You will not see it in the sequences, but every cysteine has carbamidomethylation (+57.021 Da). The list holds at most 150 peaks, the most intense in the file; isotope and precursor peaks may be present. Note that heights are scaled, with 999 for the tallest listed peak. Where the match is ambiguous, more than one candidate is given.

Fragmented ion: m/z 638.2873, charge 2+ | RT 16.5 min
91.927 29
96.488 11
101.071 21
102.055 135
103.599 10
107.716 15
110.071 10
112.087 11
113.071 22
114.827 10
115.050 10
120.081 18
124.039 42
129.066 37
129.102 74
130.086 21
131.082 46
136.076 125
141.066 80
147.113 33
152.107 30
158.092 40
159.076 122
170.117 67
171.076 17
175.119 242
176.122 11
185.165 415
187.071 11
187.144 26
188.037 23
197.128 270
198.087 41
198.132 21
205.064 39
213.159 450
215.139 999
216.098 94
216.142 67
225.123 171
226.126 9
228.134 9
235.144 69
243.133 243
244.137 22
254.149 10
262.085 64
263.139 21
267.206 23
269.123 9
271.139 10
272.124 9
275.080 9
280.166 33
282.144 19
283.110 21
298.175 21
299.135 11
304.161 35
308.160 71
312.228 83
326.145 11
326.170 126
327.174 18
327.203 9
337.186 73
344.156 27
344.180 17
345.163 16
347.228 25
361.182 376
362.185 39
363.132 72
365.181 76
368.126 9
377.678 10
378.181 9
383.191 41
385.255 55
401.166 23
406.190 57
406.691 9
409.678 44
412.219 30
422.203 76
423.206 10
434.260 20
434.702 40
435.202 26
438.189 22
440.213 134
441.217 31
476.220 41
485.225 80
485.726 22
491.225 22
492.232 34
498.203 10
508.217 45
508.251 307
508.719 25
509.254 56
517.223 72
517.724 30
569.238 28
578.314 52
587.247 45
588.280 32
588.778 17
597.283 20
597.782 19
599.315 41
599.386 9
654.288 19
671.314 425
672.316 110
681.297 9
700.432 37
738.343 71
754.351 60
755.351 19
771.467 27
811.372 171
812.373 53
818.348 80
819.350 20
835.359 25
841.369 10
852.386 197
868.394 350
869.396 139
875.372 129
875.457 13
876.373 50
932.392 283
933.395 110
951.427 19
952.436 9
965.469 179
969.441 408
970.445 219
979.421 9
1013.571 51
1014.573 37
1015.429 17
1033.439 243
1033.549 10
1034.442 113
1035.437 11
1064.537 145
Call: ELTGGM[+15.9949]YFGER (confident)
Elemental formula: C55H82N14O19S
Calculated mass: 1274.5601 Da
Precursor error: -0.1 ppm
Matched intensity: 67%
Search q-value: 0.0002
From protein: 3-isopropylmalate dehydrogenase (leuB, A3DHI2)
Taxon: Acetivibrio thermocellus
Measured neutral mass: 1274.560 Da
Residues the ladder does not order: E1-L2
Peak annotations: 215.139 [a2] | 671.314 [y5] | 969.441 [y9-CH4SO] | 361.182 [y3] | 868.394 [y8-CH4SO] | 508.251 [y4] | 932.392 [y8] | 243.133 [b2] | 1033.439 [y9] | 175.119 [y1] | 970.445 [y9-CH4SO iso1] | 225.123 [b2-H2O] | 811.372 [y7-CH4SO] | 869.396 [y8-CH4SO iso1] | 102.055 [a1] | 440.213 [b5-H2O] | 875.372 [y7] | 326.170 [b3-H2O] | 136.076 [imm Y] | 159.076 [int. TG] | 1034.442 [y9 iso1] | 672.316 [y5 iso1] | 933.395 [y8 iso1] | 216.098 [int. TGG] | 818.348 [y6] | 485.225 [y9-CH4SO 2+] | 141.066 [int. TG-H2O] | 517.223 [y9 2+] | 363.132 [int. TGGM[+15.9949]] | 216.142 [a2 iso1] | 262.085 [int. GGM[+15.9949]] | 754.351 [y6-CH4SO] | 406.190 [y7-CH4SO 2+] | 509.254 [y4 iso1] | 812.373 [y7-CH4SO iso1] | 876.373 [y7 iso1] | 131.082 [int. TG-CO] | 508.217 [y9-H2O 2+] | 587.247 [b6-H2O] | 409.678 [y6 2+] | 383.191 [b4-H2O] | 198.087 [int. TGG-H2O] | 158.092 [y1-NH3] | 362.185 [y3 iso1] | 205.064 [int. GM[+15.9949]] | 304.161 [y2] | 441.217 [b5-H2O iso1] | 517.724 [y9 2+ iso1] | 344.156 [y3-NH3] | 508.719 [y9-H2O 2+ iso1] | 401.166 [y6-NH3 2+] | 438.189 [y7 2+] | 491.225 [y4-NH3] | 485.726 [y9-CH4SO 2+ iso1] | 244.137 [b2 iso1] | 819.350 [y6 iso1] | 654.288 [y5-NH3] | 755.351 [y6-CH4SO iso1] | 327.174 [b3-H2O iso1] | 120.081 [imm F] | 1015.429 [y9-H2O] | 344.180 [b3] | 112.087 [imm R-NH3] | 187.071 [int. GE] | 176.122 [y1 iso1] | 1035.437 [y9 iso2] | 115.050 [int. GG] | 377.678 [y6-CH4SO 2+] | 368.126 [int. GM[+15.9949]Y] | 226.126 [b2-H2O iso1] | 406.691 [y7-CH4SO 2+ iso1] | 378.181 [y6-CH4SO 2+ iso1]
Probable second peptide in the scan: VLVINCGSSSLK, charge 2, m/z 638.85; its peaks: 147.113 [y1] | 213.159 [b2] | 312.228 [b3] | 347.228 [y3] | 434.260 [y4] | 578.314 [y6] | 738.343 [y7] | 852.386 [y8] | 965.469 [y9] | 1064.537 [y10]

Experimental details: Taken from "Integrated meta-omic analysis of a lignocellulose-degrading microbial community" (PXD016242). The protease here was trypsin. MS instrument: Q Exactive | fragmentation: HCD.